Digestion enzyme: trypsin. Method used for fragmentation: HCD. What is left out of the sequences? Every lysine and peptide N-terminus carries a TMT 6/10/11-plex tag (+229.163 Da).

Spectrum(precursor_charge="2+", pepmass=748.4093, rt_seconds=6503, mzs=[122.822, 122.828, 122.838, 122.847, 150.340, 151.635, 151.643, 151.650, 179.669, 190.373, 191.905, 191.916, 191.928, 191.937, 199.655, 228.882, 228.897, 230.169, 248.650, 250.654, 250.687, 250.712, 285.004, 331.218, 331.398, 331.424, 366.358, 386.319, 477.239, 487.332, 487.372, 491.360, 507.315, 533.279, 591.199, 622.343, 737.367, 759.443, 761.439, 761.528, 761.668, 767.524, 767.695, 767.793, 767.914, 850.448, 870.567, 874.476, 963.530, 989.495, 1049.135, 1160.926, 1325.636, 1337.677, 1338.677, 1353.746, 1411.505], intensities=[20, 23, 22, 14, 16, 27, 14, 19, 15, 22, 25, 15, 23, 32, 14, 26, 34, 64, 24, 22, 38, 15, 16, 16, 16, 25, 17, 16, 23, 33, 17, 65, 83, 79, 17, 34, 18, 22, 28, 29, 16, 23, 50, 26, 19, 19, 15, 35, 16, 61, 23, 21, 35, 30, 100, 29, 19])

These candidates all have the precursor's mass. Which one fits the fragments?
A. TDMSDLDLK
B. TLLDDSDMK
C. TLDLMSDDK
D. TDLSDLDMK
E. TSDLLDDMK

Candidate E.

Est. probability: 0.99
Annotation: intact tag = 230.17, b1+ = 331.22, y2+ = 507.32, b3+ = 533.28, y3+ = 622.34, y4+ = 737.37, b5+ = 759.44, y5+ = 850.45, b6+ = 874.48, y6+ = 963.53, b7+ = 989.50